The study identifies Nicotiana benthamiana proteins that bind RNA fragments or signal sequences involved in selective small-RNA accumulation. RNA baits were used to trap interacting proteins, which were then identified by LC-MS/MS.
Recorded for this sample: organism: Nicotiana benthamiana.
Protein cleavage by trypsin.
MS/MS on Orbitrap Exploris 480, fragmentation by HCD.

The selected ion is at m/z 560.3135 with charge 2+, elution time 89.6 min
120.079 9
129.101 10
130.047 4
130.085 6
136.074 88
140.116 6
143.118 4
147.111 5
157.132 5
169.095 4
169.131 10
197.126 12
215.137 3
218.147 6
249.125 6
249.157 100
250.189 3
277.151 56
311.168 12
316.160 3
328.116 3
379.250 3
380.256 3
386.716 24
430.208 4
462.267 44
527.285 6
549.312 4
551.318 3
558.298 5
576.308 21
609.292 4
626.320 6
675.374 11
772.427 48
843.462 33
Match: YLAPVNPFAK, secure, 99%
Modifications: none
Elemental formula: C55H82N12O13
Calculated monoisotopic mass: 1118.6124 Da
Explained intensity: 88%
Precursor neutral mass: 1118.612 Da
Order not shown by the fragments: Y1-L2, P7-F8
What each peak is: 120.079 Imm-F, 129.101 y1-18, 130.085 y1-17, 136.074 Imm-Y, 147.111 y1, 169.095 internal AP, 169.131 internal PV-28, 197.126 internal PV, 218.147 y2, 249.157 a2, 277.151 b2, 311.168 internal PVN, 316.160 internal PFA, 386.716 y7^2, 462.267 y4, 576.308 y5, 626.320 internal PVNPFA, 675.374 y6, 772.427 y7, 843.462 y8